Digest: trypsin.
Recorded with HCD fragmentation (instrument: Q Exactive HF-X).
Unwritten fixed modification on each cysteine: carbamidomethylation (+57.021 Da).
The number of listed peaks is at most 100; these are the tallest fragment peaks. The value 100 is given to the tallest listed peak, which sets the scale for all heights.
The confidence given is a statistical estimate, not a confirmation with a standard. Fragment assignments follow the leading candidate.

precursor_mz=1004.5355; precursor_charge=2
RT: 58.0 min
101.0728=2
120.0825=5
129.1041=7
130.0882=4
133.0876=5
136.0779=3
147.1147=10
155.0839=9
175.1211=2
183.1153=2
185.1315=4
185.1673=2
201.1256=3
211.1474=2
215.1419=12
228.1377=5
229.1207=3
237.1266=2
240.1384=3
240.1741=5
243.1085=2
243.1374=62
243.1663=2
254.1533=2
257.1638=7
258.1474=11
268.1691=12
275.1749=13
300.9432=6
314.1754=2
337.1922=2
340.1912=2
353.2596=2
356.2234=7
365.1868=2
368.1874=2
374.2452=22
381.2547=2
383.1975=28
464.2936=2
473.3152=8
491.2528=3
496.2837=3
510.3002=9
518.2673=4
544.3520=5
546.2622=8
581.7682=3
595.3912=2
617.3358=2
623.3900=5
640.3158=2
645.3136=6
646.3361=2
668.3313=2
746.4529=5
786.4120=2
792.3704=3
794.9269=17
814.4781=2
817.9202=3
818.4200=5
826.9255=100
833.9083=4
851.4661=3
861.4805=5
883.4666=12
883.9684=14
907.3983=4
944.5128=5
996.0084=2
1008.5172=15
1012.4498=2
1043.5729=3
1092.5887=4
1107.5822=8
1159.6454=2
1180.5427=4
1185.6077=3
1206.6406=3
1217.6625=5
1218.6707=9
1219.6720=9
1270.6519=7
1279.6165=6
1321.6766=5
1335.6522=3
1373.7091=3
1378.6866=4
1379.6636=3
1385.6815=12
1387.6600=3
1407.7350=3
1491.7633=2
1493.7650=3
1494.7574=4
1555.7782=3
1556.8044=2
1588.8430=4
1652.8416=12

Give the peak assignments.
y1 (147.1147), y2 (275.1749), y3 (374.2452), y4 (473.3152), y5 (544.3520), y7 (746.4529), y8 (861.4805), y9 (1008.5172), y10 (1107.5822), y11 (1270.6519), y12 (1385.6815), y14 (1555.7782), y15 (1652.8416), y15(2+) (826.9255), y16(2+) (883.4666), b2 (243.1374), b3 (356.2234), b5 (510.3002), b6 (623.3900), y1-H2O (129.1041), y1-NH3 (130.0882), y2-H2O (257.1638), y2-NH3 (258.1474), y9-CH4SO (944.5128), y12-CH4SO (1321.6766), y15-CH4SO (1588.8430), y15-CH4SO(2+) (794.9269), y15-H2O(2+) (817.9202), y16-CH4SO(2+) (851.4661), a2 (215.1419), a6 (595.3912), int PG (155.0839), int ID-CO (201.1256), int IP (211.1474), int VQ (228.1377), int ID (229.1207), int IPG (268.1691), int EIP (340.1912), int IPGI (381.2547), int PGID (383.1975), int PGIDY (546.2622), imm. Q (101.0728), imm. Y (136.0779), y15-H2O(2+) iso1 (818.4200), y16(2+) iso1 (883.9684)

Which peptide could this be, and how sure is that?
LEIPGIDYVM[Oxidation]DTTAVVQK
Estimated confidence: 99%
Runners-up: none in contention

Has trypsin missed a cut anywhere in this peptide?
Zero missed sites.

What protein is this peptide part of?
Endopeptidase p60 (CNY62_03815, A0A1D2L2U8, Brochothrix thermosphacta), residues 117 to 134.